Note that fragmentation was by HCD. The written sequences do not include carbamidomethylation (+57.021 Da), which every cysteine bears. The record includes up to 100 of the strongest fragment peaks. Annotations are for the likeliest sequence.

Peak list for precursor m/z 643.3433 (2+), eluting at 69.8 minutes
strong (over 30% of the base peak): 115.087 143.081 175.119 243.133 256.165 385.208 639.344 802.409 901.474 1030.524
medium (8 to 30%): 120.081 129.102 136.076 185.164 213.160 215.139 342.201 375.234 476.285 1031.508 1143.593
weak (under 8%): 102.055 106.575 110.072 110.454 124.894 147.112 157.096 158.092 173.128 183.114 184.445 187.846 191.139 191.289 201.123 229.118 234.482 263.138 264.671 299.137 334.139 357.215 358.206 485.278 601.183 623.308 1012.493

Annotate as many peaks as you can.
{"175.119": "y_1", "375.234": "y_3", "476.285": "y_4", "639.344": "y_5", "802.409": "y_6", "901.474": "y_7", "1030.524": "y_8", "1143.593": "y_9", "143.081": "b_1", "256.165": "b_2", "385.208": "b_3", "158.092": "y_1-NH3", "358.206": "y_3-NH3", "115.087": "a_1", "357.215": "a_3", "173.128": "internal SL-CO", "183.114": "internal SL-H2O", "201.123": "internal SL", "215.139": "internal LE-CO", "229.118": "internal EV", "243.133": "internal LE", "263.138": "internal VY", "342.201": "internal LEV", "102.055": "immonium E", "136.076": "immonium Y"}

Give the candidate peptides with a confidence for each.
#1 [+43.0058]-VLEVYYTSLR (prob. 99%)

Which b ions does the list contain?
b1, b2 and b3.

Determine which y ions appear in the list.
y1, y3, y4, y5, y6, y7, y8 and y9.

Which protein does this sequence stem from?
C-X-C motif chemokine 13 (CXCL13, O43927), residues 23 to 32.

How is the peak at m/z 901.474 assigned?
m/z 901.474 = y_7; the last 7 residues (VYYTSLR), charge 1+.